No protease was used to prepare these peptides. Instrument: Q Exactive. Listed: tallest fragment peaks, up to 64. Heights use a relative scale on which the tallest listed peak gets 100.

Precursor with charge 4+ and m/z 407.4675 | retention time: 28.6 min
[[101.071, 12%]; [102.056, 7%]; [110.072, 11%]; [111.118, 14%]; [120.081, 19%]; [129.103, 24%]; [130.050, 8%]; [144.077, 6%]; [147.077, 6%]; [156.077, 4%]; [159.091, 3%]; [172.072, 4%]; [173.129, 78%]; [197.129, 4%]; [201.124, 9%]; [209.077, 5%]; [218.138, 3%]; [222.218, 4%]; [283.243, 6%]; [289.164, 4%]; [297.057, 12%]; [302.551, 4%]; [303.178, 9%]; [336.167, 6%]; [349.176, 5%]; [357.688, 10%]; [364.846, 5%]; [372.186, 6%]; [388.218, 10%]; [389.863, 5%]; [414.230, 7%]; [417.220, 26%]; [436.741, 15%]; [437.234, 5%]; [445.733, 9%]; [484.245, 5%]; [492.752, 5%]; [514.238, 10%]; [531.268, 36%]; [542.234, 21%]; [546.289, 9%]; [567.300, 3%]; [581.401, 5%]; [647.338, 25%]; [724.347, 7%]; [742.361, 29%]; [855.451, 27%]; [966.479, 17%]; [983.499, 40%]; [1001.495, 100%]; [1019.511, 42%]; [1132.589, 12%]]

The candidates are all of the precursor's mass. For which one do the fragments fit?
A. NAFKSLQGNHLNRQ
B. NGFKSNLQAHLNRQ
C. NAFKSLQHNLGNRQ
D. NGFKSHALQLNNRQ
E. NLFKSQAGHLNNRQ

D, that is, NGFKSHALQLNNRQ.

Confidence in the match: very strong
Interpreted peaks:
immonium Q 101.071
immonium H 110.072
immonium F 120.081
y(1)-NH3 130.050
a(2) 144.077
y(1) 147.077
b(2) 172.072
y(2) 303.178
b(6)(2+) 336.167
y(3) 417.220
y(4)-NH3 514.238
y(4) 531.268
b(7)-H2O 724.347
b(7) 742.361
b(8) 855.451
b(9)-NH3 966.479
b(9) 983.499